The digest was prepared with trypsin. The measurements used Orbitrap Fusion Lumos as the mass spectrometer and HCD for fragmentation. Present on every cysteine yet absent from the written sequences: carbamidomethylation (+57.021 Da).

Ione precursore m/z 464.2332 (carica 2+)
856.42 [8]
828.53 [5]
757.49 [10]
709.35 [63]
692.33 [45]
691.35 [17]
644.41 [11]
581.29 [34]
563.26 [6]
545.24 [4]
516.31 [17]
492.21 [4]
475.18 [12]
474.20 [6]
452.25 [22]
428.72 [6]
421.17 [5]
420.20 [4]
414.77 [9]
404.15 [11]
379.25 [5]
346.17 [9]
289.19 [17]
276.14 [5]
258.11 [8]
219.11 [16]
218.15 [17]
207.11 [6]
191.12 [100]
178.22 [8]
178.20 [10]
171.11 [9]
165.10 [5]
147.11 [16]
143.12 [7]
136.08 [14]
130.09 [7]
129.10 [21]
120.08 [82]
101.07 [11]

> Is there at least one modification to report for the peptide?
Modifications to report: none.

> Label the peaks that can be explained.
a2 = 191.12 | imm. F = 120.08 | y6 = 709.35 | y6-NH3 = 692.33 | y5 = 581.29 | y4 = 452.25 | y1-H2O = 129.10 | y2 = 218.15 | y3 = 289.19 | y6-H2O = 691.35 | b2 = 219.11 | y1 = 147.11 | imm. Y = 136.08 | imm. Q = 101.07 | y6-H2O²⁺ = 346.17 | y7 = 856.42 | int QE = 258.11 | y1-NH3 = 130.09 | y7²⁺ = 428.72 | int QEY = 421.17 | int FQ = 276.14 | y7-NH3²⁺ = 420.20 | int QEYA = 492.21

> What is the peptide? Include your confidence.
{"AFQEYAAK": "99%"}

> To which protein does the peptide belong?
Complement component C6 (C6, F7HG52), residues 538 to 545 (other genes whose proteins hold it: 1).

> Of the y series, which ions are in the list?
y1, y2, y3, y4, y5, y6 and y7.

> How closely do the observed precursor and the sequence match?
Error in ppm: +2.2 (calculated m/z 464.2322).

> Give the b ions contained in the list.
b2.